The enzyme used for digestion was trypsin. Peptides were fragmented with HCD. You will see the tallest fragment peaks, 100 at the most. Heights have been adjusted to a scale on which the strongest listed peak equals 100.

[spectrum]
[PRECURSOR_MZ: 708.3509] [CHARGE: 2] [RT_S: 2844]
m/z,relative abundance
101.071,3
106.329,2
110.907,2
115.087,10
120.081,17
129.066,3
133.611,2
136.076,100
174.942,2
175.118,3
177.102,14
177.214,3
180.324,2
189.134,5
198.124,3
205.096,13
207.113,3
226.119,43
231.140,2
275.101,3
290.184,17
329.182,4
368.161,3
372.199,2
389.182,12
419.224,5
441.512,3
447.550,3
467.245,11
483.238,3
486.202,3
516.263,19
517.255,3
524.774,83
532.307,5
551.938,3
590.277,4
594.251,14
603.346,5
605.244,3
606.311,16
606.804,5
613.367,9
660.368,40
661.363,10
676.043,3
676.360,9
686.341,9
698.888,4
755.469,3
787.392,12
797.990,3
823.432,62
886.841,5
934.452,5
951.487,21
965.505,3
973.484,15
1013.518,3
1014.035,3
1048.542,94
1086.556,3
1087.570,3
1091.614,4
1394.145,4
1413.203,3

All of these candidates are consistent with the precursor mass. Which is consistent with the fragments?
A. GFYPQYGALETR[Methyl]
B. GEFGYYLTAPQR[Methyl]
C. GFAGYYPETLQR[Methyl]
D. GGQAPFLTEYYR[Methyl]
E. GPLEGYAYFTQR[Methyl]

A
Counting the matched b and y ions gives 13 for A, 1 for B, 4 for C, 1 for D and 1 for E.

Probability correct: 0.99
What each peak is: 101.071 is Imm-Q | 120.081 is Imm-F | 129.066 is int(GA) | 136.076 is Imm-Y | 177.102 is a2 | 189.134 is y1 | 198.124 is int(PQ-28) | 205.096 is b2 | 226.119 is int(PQ) | 290.184 is y2 | 368.161 is b3 | 389.182 is int(YPQ) | 419.224 is y3 | 467.245 is y8-18(2+) | 516.263 is y9-17(2+) | 524.774 is y9(2+) | 532.307 is y4 | 603.346 is y5 | 606.311 is y10(2+) | 660.368 is y6 | 823.432 is y7 | 934.452 is y8-17 | 951.487 is y8 | 1048.542 is y9